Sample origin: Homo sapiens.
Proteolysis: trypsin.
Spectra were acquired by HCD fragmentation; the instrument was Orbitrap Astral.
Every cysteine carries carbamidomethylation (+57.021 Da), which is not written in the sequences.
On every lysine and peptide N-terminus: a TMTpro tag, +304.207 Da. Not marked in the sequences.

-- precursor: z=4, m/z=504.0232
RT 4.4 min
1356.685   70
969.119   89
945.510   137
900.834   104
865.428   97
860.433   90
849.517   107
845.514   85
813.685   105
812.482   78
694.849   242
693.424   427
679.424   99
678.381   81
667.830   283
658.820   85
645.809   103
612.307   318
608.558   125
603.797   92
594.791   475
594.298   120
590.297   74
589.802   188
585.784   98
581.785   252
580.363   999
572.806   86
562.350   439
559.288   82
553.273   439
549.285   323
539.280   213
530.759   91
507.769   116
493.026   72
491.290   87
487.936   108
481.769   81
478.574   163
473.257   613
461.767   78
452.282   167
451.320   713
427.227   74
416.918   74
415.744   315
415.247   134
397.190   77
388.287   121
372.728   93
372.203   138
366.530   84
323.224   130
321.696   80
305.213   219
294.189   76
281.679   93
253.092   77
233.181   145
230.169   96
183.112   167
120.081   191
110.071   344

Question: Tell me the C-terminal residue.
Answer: It is lysine (K).

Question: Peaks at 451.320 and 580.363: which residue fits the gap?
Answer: Between the peaks lies a gap of 129.043, matching glutamate (E), for which the residue mass is 129.043.

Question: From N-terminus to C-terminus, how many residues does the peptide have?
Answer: 11 residues.

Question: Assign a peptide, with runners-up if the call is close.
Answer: FQLHDCTQVEK (very strong)

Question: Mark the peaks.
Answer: 110.071 = imm(H), 120.081 = imm(F), 253.092 = internal HD, 281.679 = y2-H2O^2, 305.213 = whole tag, 415.744 = b4^2, 451.320 = y1, 452.282 = b1, 473.257 = b5^2, 553.273 = b6^2, 562.350 = y2-H2O, 580.363 = y2, 594.791 = b7-H2O^2, 603.797 = b7^2, 658.820 = b8-H2O^2, 667.830 = b8^2, 679.424 = y3, 693.424 = b3, 945.510 = b5

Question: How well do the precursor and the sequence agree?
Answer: Using the theoretical m/z of 504.0234, one obtains an error of -0.5 ppm.